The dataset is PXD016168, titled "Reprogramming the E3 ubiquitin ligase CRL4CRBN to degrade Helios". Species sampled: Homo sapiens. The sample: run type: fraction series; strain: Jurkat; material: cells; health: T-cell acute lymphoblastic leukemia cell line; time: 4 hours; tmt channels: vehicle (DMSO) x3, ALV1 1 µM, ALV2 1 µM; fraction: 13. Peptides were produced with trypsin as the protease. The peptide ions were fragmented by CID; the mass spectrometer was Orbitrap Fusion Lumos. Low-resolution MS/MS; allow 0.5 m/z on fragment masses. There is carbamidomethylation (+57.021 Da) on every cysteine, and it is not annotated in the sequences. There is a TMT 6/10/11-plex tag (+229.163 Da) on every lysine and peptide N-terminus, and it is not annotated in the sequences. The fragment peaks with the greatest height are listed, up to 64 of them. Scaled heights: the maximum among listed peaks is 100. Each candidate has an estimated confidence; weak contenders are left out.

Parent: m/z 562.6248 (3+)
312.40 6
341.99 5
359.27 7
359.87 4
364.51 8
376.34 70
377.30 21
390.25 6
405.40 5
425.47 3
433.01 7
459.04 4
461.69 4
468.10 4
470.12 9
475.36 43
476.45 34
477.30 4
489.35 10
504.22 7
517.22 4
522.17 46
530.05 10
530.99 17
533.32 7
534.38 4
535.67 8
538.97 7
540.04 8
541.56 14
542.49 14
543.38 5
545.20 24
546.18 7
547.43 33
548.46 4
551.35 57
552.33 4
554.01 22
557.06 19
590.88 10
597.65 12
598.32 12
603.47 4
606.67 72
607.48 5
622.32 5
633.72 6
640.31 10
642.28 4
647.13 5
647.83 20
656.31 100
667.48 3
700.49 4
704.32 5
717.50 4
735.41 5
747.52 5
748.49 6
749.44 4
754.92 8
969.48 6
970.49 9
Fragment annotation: {"y1": 376.34, "y1 13C": 377.30, "y2": 475.36, "b7^2": 542.49, "y8^2 or b8-H2O^2": 597.65, "y3": 603.47, "b8^2": 606.67, "y4": 717.50, "b4": 735.41, "b6": 969.48}
Candidates:
  DFENSM(+15.99)NQVK, probability 99%
Chemical formula: C66[13C]8H118N16[15N]2O24S
Precursor mass error: +1.8 ppm
Explained intensity: 28%
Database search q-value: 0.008
Source protein: Enoyl-CoA delta isomerase 2 (ECI2, O75521)
Position in protein: 42-51
Measured neutral mass: 1684.853 Da
Order taken from the database: D1-N4, S5-M6